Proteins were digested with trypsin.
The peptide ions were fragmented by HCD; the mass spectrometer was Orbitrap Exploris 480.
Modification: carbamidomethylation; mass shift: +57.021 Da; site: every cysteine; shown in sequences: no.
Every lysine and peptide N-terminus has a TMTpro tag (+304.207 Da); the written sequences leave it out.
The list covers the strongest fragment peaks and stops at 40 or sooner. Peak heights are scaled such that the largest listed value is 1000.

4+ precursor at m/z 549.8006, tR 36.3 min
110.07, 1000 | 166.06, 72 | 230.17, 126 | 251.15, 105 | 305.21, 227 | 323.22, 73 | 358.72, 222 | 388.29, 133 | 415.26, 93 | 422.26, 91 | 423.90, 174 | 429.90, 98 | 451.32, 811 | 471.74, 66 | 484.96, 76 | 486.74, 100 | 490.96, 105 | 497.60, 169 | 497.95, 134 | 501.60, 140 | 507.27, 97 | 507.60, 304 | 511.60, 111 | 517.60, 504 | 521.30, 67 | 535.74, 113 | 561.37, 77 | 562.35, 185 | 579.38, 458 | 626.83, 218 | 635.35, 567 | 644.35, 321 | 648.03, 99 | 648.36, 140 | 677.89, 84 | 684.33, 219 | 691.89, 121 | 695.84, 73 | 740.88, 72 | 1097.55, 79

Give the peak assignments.
451.32 (y1 +K), 579.38 (y2 +Q), 358.72 (y3^2+ +H), 415.26 (y4^2+ +L), 422.26 (b4^2+), 684.33 (b8^2+), 740.88 (b9^2+ +L), 561.37 (y2-H2O), 635.35 (b8-H3PO4^2+), 691.89 (b9-H3PO4^2+), 251.15 (internal LH), 110.07 (imm. H), 305.21 (cleaved tag)

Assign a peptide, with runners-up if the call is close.
ERPRS(+79.97)LEDLHQK
ID confidence: 99%
Alternative assignments: n/a

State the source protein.
Unconventional myosin-IXa (MYO9A, B2RTY4), residues 1254 to 1265.